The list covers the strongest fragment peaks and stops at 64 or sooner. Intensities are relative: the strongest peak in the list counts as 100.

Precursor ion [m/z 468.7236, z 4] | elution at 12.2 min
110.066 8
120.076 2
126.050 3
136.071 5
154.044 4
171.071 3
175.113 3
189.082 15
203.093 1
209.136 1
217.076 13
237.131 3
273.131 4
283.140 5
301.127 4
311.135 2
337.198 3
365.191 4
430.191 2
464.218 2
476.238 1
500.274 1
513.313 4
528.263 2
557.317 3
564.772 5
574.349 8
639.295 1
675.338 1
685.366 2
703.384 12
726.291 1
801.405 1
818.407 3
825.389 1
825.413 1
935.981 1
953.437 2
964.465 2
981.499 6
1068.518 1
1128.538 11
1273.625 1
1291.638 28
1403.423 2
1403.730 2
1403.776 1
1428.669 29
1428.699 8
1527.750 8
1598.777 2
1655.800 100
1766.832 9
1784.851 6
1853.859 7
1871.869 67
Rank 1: unidentified
Measured neutral mass: 1870.865 Da

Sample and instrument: Origin (species): Homo sapiens. Experimental condition: run type: fraction series; strain: IHW09061; material: HLA-homozygous B lymphoblastoid cells; medium: RPMI with 15% fetal bovine serum and sodium pyruvate; extract: HLA-DQ-bound peptides (SPVL3 antibody affinity eluate); fraction: RP-HPLC fraction 19. These peptides were analyzed without prior protease digestion. Instrument = TripleTOF 5600.